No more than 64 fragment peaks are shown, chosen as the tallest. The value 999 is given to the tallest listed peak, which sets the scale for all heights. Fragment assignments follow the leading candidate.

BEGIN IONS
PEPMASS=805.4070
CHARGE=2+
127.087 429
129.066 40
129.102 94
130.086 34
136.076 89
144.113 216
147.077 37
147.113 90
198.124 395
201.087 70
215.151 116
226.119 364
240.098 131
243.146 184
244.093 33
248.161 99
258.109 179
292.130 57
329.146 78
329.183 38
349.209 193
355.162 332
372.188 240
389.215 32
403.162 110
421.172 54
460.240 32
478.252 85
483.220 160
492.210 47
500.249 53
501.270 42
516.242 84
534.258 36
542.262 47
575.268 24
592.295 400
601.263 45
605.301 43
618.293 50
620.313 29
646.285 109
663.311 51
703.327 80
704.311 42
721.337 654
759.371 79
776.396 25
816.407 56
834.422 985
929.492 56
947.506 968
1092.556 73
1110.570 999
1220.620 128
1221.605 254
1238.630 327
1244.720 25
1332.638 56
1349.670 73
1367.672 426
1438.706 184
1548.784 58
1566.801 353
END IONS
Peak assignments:
1110.570  y(9)
834.422  y(7)
947.506  y(8)
721.337  y(6)
1367.672  y(11)
592.295  y(5)
226.119  b(2)-NH3
355.162  b(3)-NH3
1238.630  y(10)
1221.605  y(10)-NH3
372.188  b(3)
144.113  a(1)
349.209  y(3)
243.146  b(2)
1438.706  y(12)
258.109  int(EQ)
483.220  b(4)-NH3
240.098  int(EQ-H2O)
1220.620  y(10)-H2O
215.151  a(2)
403.162  int(EQY-H2O)
646.285  b(5)-NH3
248.161  y(2)
129.102  y(1)-H2O
147.113  y(1)
136.076  Imm-Y
478.252  y(4)
703.327  y(6)-H2O
759.371  b(6)-NH3
329.146  int(AEQ)
1092.556  y(9)-H2O
1349.670  y(11)-H2O
201.087  int(AE)
292.130  int(QY)
816.407  y(7)-H2O
929.492  y(8)-H2O
421.172  int(EQY)
500.249  b(4)
663.311  b(5)
492.210  int(AEQY)
704.311  y(6)-NH3
534.258  int(EQYL)
130.086  y(1)-NH3
244.093  int(EN)
460.240  y(4)-H2O
776.396  b(6)
575.268  y(5)-NH3
Hits:
- K(carb)AEQYLLENETTK: strong
Mods: carbamylation on K1
Chemical formula: C69H112N18O26
Precursor error: -0.0 ppm
Explained intensity: 84%
Measured neutral mass: 1608.799 Da
Order taken from the database: none

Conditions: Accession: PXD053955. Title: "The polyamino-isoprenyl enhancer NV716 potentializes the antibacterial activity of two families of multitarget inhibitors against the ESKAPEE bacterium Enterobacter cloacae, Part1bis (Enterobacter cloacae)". Source organism: Enterobacter cloacae. Sample details: strain: ATCC 23355; material: cell lysate; extract: streptavidin enrichment of click-labelled proteins. Protease: trypsin. Recorded on Q Exactive Plus. The software merged each recognised isotope cluster into one peak at charge 1.